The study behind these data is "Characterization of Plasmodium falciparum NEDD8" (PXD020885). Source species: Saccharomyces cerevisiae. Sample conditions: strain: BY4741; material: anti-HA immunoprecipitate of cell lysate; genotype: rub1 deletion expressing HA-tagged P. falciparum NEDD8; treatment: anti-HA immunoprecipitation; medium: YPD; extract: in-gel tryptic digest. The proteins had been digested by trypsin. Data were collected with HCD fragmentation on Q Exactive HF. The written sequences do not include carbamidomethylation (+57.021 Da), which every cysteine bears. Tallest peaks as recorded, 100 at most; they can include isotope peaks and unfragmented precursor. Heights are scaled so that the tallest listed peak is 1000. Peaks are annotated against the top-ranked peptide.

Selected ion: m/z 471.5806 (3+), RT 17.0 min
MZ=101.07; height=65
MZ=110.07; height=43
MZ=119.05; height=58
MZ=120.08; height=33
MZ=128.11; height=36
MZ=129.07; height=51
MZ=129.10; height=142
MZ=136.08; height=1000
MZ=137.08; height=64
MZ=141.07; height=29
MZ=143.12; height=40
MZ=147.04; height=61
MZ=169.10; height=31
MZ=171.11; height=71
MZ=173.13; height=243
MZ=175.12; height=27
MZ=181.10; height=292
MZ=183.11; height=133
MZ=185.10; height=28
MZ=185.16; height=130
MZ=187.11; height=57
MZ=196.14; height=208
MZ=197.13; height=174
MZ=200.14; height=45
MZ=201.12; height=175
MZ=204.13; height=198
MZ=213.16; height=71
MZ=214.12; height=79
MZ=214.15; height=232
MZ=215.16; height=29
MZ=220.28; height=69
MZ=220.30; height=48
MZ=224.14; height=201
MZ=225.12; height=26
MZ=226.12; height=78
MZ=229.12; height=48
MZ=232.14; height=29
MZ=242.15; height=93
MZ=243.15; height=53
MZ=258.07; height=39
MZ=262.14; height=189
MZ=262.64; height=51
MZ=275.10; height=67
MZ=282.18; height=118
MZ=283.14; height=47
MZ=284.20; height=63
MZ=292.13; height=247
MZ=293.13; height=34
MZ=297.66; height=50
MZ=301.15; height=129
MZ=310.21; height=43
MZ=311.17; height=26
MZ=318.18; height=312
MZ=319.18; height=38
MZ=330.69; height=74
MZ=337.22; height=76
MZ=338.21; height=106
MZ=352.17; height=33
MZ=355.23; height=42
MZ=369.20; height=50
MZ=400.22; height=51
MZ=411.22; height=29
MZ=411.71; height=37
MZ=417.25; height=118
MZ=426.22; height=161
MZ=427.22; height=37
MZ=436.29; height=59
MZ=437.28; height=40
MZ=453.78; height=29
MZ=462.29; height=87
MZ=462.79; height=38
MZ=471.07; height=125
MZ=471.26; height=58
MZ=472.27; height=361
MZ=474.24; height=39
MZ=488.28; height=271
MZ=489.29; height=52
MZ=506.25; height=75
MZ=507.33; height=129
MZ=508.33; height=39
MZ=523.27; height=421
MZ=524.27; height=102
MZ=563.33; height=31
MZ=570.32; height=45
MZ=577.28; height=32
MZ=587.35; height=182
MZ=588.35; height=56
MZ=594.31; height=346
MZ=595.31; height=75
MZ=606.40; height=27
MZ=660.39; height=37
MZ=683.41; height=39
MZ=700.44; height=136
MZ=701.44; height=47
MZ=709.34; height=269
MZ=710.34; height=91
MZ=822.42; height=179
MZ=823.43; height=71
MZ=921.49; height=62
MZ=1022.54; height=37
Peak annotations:
594.31	y4
297.66	y4^2
709.34	y5
822.42	y6
411.71	y6^2
1022.54	y8
129.10	y1-H2O
243.15	y2-H2O
577.28	y4-NH3
120.08	imm(F)
136.08	imm(Y)
137.08	imm(Y)+i
595.31	y4+i
710.34	y5+i
823.43	y6+i
Interpretation: NYISLIDWFNK
Conf.: strong
Modifications: none; Molecular formula: C68H97N15O18; Matched intensity: 24%; Bonds covered: 4 of 10; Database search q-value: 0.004; Protein: tRNA-dihydrouridine(20a/20b) synthase [NAD(P)+] (DUS4, Q06063); Residues: 320-330; Taxon: Saccharomyces cerevisiae; Order not fixed by the main ion series: N1-I3, S4-L5, W8-K11